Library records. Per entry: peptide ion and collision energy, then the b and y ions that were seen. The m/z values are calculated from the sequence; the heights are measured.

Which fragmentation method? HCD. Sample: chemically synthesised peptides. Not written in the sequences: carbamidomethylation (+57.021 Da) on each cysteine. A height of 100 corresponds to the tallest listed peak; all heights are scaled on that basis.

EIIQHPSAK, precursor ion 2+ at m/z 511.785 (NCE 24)
1) 147.113; 11 y1
2) 218.150; 6 y2
3) 243.134; 61 b2
4) 305.182; 7 y3
5) 334.180; 8 y6 2+
6) 356.218; 10 b3
7) 390.722; 73 y7 2+
8) 402.235; 83 y4
9) 447.264; 17 y8 2+
10) 484.277; 6 b4
11) 539.294; 61 y5
12) 621.336; 19 b5
13) 667.352; 65 y6
14) 780.436; 100 y7
15) 805.420; 2 b7
16) 876.457; 7 b8
17) 893.520; 1 y8

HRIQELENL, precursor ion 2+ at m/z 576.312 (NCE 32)
1) 132.102; 26 y1
2) 246.145; 34 y2
3) 294.167; 13 b2
4) 332.680; 82 b5 2+
5) 389.222; 87 b6 2+
6) 407.251; 13 b3
7) 453.743; 100 b7 2+
8) 510.765; 50 b8 2+
9) 535.310; 35 b4
10) 664.353; 93 b5
11) 777.437; 73 b6
12) 906.479; 99 b7
13) 1020.522; 32 b8

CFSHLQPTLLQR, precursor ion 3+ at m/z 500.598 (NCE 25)
1) 175.119; 4 y1
2) 208.634; 1 y3 2+
3) 265.176; 1 y4 2+
4) 303.178; 10 y2
5) 308.106; 4 b2
6) 323.144; 5 b5 2+
7) 364.227; 59 y6 2+
8) 387.174; 52 b6 2+
9) 416.262; 31 y3
10) 435.700; 4 b7 2+
11) 486.224; 8 b8 2+
12) 529.346; 39 y4
13) 532.197; 12 b4
14) 553.327; 3 y9 2+
15) 596.844; 18 y10 2+
16) 630.393; 20 y5
17) 645.281; 24 b5
18) 670.378; 8 y11 2+
19) 727.446; 100 y6
20) 773.340; 36 b6
21) 855.505; 6 y7
22) 968.589; 3 y8
23) 971.440; 2 b8

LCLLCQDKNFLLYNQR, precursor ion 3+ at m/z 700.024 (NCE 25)
1) 175.119; 3 y1
2) 274.122; 56 b2
3) 290.646; 2 y4 2+
4) 303.178; 4 y2
5) 347.188; 6 y5 2+
6) 387.206; 31 b3
7) 403.730; 4 y6 2+
8) 417.220; 19 y3
9) 477.264; 1 y7 2+
10) 500.290; 9 b4
11) 573.276; 14 b9 2+
12) 580.284; 79 y4
13) 598.333; 5 y9 2+
14) 646.810; 33 b10 2+
15) 655.846; 2 y10 2+
16) 660.321; 3 b5
17) 693.368; 96 y5
18) 703.352; 15 b11 2+
19) 719.875; 7 y11 2+
20) 759.894; 4 b12 2+
21) 788.379; 3 b6
22) 799.891; 42 y12 2+
23) 806.452; 42 y6
24) 856.433; 47 y13 2+
25) 903.406; 3 b7
26) 912.975; 100 y14 2+
27) 953.520; 8 y7
28) 992.990; 27 y15 2+
29) 1031.501; 4 b8
30) 1067.563; 7 y8
31) 1145.544; 5 b9
32) 1195.658; 1 y9
33) 1292.613; 8 b10
34) 1405.697; 4 b11

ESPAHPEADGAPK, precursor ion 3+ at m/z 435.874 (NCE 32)
1) 147.113; 46 y1
2) 217.082; 12 b2
3) 244.166; 84 y2
4) 314.135; 10 b3
5) 315.203; 5 y3
6) 372.224; 34 y4
7) 392.695; 52 y8 2+
8) 461.225; 26 y9 2+
9) 487.251; 17 y5
10) 496.743; 4 y10 2+
11) 545.270; 44 y11 2+
12) 558.288; 28 y6
13) 588.786; 4 y12 2+
14) 687.331; 17 y7
15) 784.384; 100 y8

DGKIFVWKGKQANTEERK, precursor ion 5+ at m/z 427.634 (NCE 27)
1) 147.113; 34 y1
2) 152.111; 7 y2 2+
3) 173.056; 2 b2
4) 216.632; 5 y3 2+
5) 281.155; 2 b5 2+
6) 301.151; 8 b3
7) 303.214; 3 y2
8) 331.677; 5 y5 2+
9) 387.539; 9 y10 3+
10) 388.698; 7 y6 2+
11) 414.235; 20 b4
12) 430.237; 21 y11 3+
13) 432.257; 11 y3
14) 487.777; 3 b8 2+
15) 488.246; 6 y8 2+
16) 491.605; 2 b13 3+
17) 492.264; 100 y12 3+
18) 516.287; 5 b9 2+
19) 525.286; 39 y13 3+
20) 561.303; 41 b5
21) 568.302; 6 b15 3+
22) 574.309; 18 y14 3+
23) 580.335; 3 b10 2+
24) 580.805; 31 y10 2+
25) 612.004; 7 y15 3+
26) 644.852; 17 y11 2+
27) 660.372; 8 b6
28) 662.347; 7 y5
29) 737.892; 4 y12 2+
30) 776.390; 2 y6
31) 847.427; 2 y7

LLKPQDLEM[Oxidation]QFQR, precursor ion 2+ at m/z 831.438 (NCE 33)
1) 175.119; 20 y1
2) 227.175; 14 b2
3) 303.178; 6 y2
4) 355.270; 4 b3
5) 450.246; 7 y3
6) 452.323; 3 b4
7) 578.305; 7 y4
8) 605.780; 3 y9 2+
9) 654.306; 52 y10 2+
10) 695.409; 4 b6
11) 718.354; 44 y11 2+
12) 725.340; 11 y5
13) 774.896; 3 y12 2+
14) 854.383; 11 y6
15) 967.467; 17 y7
16) 1082.494; 20 y8
17) 1210.552; 11 y9
18) 1307.605; 100 y10
19) 1435.700; 4 y11

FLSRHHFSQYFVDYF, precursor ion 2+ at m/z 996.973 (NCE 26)
1) 329.150; 4 y2
2) 504.293; 3 b4
3) 570.789; 8 b9 2+
4) 641.352; 7 b5
5) 652.320; 23 b10 2+
6) 690.313; 2 y5
7) 725.854; 39 b11 2+
8) 775.389; 30 b12 2+
9) 778.411; 11 b6
10) 832.902; 100 b13 2+
11) 853.377; 2 y6
12) 866.897; 3 y13 2+
13) 914.434; 32 b14 2+
14) 923.439; 5 y14 2+
15) 925.479; 12 b7
16) 1012.511; 3 b8
17) 1140.570; 7 b9
18) 1303.633; 5 b10
19) 1352.595; 2 y10
20) 1450.702; 3 b11

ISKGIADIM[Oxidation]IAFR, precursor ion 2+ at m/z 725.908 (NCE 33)
1) 175.119; 32 y1
2) 201.123; 11 b2
3) 322.187; 9 y2
4) 329.218; 12 b3
5) 386.240; 37 b4
6) 393.224; 13 y3
7) 499.324; 14 b5
8) 506.309; 9 y4
9) 570.361; 3 b6
10) 625.850; 66 y11 2+
11) 653.344; 14 y5
12) 669.366; 37 y12 2+
13) 685.388; 8 b7
14) 766.428; 30 y6
15) 881.455; 29 y7
16) 945.507; 3 b9
17) 952.492; 88 y8
18) 1058.591; 100 b10
19) 1065.576; 23 y9
20) 1122.598; 86 y10
21) 1250.693; 6 y11
22) 1337.725; 3 y12

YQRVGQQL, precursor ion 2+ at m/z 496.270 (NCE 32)
1) 132.102; 22 y1
2) 260.160; 14 y2
3) 292.129; 18 b2
4) 302.664; 2 b5 2+
5) 366.693; 24 b6 2+
6) 430.722; 7 b7 2+
7) 448.230; 43 b3
8) 544.309; 2 y5
9) 547.299; 21 b4
10) 604.320; 25 b5
11) 700.410; 50 y6
12) 732.379; 100 b6
13) 828.469; 22 y7
14) 860.437; 25 b7